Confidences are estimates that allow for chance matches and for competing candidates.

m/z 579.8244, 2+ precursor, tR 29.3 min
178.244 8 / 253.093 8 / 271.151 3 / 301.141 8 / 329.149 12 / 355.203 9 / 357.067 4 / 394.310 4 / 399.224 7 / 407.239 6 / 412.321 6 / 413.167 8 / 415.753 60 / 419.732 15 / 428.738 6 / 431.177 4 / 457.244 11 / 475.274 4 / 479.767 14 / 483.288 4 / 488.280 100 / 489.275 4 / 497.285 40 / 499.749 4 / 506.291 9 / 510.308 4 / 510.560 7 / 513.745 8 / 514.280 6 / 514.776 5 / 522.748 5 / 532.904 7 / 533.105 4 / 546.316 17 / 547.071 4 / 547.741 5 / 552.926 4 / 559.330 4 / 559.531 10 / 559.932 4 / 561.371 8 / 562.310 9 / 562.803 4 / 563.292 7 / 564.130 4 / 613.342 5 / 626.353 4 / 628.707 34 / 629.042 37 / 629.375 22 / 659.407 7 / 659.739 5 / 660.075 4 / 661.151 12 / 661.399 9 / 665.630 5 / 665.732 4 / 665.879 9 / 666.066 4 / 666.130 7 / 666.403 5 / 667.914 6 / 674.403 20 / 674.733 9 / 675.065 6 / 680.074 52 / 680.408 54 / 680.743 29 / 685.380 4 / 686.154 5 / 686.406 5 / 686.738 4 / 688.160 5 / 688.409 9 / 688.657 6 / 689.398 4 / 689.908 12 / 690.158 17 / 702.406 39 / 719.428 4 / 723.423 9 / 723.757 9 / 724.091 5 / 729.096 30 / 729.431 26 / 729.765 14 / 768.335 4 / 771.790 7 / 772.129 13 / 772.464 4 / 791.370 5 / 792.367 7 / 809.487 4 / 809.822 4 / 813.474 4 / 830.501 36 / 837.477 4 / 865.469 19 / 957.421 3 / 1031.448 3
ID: NRFKGVKYF [0.99]
Molecular formula: C56H83N15O12
Calculated monoisotopic mass: 1157.6346 Da
Error: -0.3 ppm
Intensity explained: 29%
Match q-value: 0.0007
Protein's organism: Homo sapiens
Fragment annotation:
271.15,b2
329.15,y2
407.24,b7-NH3 2+
415.75,b7 2+
457.24,y3
488.28,b8-H2O 2+
497.29,b8 2+
546.32,b4
685.38,b6-NH3
702.41,b6
813.47,b7-NH3
830.50,b7

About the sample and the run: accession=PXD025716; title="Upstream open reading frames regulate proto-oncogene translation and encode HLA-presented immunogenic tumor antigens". Sample source (organism): Homo sapiens. Sample details: material: CD34-enriched hematopoietic progenitor cells from mobilized blood; clinical group: benign (no hematological malignancy); extract: HLA class I peptides (W6/32 immunoaffinity); method: nano-LC-MS/MS, Orbitrap Fusion Lumos, CID, positive. Take into account that no protease digestion was applied to these peptides. Fragmented by CID.